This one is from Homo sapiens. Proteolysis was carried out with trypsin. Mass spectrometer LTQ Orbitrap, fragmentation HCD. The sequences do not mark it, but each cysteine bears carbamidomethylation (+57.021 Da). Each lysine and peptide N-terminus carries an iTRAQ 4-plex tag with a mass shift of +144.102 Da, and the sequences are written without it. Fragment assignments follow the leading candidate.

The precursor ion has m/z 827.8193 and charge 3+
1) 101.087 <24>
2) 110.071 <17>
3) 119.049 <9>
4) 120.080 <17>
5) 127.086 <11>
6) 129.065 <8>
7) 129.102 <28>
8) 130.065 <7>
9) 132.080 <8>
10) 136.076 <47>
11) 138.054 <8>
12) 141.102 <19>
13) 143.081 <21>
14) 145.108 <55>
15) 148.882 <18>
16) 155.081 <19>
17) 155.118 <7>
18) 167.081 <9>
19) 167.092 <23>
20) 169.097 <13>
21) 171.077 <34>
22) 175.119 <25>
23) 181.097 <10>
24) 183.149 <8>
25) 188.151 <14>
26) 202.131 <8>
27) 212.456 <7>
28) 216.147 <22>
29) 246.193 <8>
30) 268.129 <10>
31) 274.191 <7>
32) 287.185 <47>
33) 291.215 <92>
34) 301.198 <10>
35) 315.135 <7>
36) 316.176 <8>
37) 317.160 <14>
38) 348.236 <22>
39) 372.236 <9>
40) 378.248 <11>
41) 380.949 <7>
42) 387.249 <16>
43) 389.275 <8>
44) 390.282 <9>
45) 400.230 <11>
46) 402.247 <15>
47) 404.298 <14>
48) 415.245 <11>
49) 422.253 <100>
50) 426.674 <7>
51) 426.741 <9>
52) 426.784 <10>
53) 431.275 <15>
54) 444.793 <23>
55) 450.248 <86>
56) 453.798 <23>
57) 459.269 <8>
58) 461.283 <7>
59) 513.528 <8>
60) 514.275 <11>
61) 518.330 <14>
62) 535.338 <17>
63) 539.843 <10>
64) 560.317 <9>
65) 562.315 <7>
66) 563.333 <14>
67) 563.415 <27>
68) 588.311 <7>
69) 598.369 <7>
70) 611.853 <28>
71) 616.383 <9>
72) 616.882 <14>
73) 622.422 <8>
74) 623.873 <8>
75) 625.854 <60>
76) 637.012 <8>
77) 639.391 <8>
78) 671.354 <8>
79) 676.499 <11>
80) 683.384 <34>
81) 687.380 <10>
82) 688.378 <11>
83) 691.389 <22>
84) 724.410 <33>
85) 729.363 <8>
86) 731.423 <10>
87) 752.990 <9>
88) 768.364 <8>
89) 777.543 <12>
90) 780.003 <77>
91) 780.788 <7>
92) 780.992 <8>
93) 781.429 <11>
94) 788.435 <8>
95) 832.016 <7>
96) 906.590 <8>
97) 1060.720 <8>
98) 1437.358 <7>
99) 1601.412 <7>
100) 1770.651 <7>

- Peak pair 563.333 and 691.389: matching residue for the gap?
  The residue mass of glutamine (Q) is 128.059, which matches the gap of 128.056.

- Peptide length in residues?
  It has 17 residues.

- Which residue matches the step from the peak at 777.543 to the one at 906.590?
  gap=129.047; residue=glutamate (E); residue mass=129.043

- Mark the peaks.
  {"291.215": "y(1)", "563.415": "y(2)", "676.499": "y(3)", "777.543": "y(4)", "389.275": "y(4)^2", "906.590": "y(5)", "453.798": "y(5)^2", "616.383": "y(8)^2", "780.992": "y(10)^2", "216.147": "b(1)", "287.185": "b(2)", "450.248": "b(3)", "563.333": "b(4)", "691.389": "b(5)", "625.854": "b(9)^2", "788.435": "b(12)^2", "274.191": "y(1)-NH3", "444.793": "y(5)-H2O^2", "188.151": "a(1)", "422.253": "a(3)", "535.338": "a(4)", "431.275": "internal TGK", "560.317": "internal ETGK", "598.369": "internal KPLD", "136.076": "imm. Y", "145.108": "whole tag"}

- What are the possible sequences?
  1. AAYLQETGKPLDETLKK 0.99

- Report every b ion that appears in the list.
  b1, b2, b3, b4, b5, b9 and b12.